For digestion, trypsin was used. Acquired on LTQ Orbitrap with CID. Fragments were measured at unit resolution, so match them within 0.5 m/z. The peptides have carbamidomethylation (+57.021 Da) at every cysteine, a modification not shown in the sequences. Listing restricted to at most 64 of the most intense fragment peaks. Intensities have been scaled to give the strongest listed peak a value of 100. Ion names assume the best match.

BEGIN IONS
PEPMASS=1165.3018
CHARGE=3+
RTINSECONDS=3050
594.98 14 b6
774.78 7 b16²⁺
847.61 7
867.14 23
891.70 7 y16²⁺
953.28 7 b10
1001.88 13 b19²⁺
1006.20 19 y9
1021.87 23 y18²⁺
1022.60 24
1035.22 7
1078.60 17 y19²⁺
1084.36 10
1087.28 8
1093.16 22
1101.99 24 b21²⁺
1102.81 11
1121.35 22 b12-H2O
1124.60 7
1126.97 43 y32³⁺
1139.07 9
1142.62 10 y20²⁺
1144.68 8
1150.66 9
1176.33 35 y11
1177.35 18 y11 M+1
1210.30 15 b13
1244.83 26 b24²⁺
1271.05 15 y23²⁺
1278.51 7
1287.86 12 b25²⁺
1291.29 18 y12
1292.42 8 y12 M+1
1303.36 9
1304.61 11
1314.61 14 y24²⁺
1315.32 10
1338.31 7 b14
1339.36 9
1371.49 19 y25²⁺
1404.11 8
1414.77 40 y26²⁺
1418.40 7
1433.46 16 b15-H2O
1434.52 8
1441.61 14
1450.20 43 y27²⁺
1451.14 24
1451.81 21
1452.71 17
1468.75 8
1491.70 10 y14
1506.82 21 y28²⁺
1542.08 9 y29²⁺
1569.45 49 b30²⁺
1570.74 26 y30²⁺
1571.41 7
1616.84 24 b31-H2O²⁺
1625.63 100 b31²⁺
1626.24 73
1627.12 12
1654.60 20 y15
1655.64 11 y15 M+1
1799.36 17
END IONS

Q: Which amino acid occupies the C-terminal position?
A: K, lysine.

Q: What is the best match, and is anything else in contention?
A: DTHGALASLSSVAKIPYKYSLDGISNTFSIIPK
Confidence: 0.99

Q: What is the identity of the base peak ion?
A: The peak at m/z 1625.63 is assigned to b31²⁺, which represents the first 31 residues (DTHGALASLSSVAKIPYKYSLDGISNTFSII), charge 2+.